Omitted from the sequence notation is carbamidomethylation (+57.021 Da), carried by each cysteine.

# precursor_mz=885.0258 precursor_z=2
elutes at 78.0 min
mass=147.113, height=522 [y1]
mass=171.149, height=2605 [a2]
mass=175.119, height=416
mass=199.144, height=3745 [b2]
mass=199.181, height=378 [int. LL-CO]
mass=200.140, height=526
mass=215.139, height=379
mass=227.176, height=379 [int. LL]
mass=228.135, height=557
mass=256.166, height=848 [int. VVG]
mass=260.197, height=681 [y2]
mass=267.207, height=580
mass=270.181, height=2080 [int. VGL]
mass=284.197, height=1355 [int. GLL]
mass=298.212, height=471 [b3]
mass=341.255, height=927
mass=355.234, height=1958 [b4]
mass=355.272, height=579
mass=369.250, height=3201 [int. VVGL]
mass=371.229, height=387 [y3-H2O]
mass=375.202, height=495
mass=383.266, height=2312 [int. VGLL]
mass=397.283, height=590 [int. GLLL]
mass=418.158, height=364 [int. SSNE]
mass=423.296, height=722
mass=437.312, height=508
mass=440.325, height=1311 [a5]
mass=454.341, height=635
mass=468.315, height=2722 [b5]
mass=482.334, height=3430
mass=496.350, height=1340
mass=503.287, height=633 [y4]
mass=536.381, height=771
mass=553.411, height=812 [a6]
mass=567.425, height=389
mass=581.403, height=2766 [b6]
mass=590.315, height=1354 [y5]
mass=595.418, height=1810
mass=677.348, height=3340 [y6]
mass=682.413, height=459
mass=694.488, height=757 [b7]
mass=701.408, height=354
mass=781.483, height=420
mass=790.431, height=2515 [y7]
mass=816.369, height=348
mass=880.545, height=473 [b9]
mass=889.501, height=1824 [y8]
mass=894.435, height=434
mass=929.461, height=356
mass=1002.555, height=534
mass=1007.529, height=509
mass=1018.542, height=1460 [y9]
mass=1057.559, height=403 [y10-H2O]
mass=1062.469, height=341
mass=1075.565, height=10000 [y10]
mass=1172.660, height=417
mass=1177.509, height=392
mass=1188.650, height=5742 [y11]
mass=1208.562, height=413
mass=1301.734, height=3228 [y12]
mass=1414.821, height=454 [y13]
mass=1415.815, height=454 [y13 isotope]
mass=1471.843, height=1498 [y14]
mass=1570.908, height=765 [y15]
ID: VVVGLLLGEVISSNELK (99%)
Chemical formula: C80H141N19O25
Calculated monoisotopic mass: 1768.0346 Da
Precursor error: +1.4 ppm
Backbone bonds with an ion: 14 of 16
Protein: Trigger factor (tig, Q7N0L2)
Protein's organism: Photorhabdus laumondii
Order not shown by the fragments: N14-E15

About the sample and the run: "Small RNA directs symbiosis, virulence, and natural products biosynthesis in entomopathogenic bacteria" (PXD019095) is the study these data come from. Species: Photorhabdus laumondii. Digestion protease: trypsin. MS instrument: Q Exactive.